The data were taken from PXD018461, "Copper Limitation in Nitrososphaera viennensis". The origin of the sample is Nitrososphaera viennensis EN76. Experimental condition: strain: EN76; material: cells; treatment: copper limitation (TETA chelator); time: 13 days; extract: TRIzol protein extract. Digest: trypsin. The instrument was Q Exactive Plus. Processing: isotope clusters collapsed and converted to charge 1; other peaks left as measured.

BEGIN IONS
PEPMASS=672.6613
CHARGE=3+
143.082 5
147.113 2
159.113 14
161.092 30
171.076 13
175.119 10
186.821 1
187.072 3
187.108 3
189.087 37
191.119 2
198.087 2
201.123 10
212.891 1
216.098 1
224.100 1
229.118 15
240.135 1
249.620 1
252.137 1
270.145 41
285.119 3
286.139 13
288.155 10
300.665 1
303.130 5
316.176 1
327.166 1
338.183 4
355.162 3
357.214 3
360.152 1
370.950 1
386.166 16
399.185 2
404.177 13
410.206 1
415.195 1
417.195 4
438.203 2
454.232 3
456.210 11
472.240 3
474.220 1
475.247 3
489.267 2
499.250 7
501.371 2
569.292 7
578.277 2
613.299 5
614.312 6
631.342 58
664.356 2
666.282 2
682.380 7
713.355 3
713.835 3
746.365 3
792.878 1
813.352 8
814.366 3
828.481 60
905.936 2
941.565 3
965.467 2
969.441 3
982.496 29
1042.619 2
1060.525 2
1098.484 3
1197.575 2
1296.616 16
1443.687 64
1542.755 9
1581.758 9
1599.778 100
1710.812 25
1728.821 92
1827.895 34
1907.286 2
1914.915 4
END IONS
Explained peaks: 175.119 is y1 +R, 338.183 is y2 +Y, 631.342 is y4 +HR, 316.176 is y4++, 746.365 is y5 +D, 982.496 is y7 +VH, 613.299 is y10++ +AGD, 1296.616 is y11 +A, 1443.687 is y12 +F, 1542.755 is y13 +V, 1599.778 is y14 +G, 1728.821 is y15 +E, 1827.895 is y16 +V, 1914.915 is y17 +S, 189.087 is b2 +TS, 288.155 is b3 +V, 417.195 is b4 +E, 474.220 is b5 +G, 614.312 is y4-NH3, 965.467 is y7-NH3, 713.835 is y12-NH3++, 1581.758 is y14-H2O, 1710.812 is y15-H2O, 905.936 is y16-NH3++, 171.076 is b2-H2O, 270.145 is b3-H2O, 399.185 is b4-H2O, 456.210 is b5-H2O, 161.092 is a2, 143.082 is internal AA, 159.113 is internal SV-CO, 187.072 is internal EG, 187.108 is internal SV, 201.123 is internal VE-CO, 229.118 is internal VE, 286.139 is internal VEG
Best match: TSVEGVFAAGDVHDHRYR (almost certain)
Precursor error: +0.6 ppm
Explained intensity: 77%
Cleavages seen: 13 of 17
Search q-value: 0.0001
Measured neutral mass: 2014.962 Da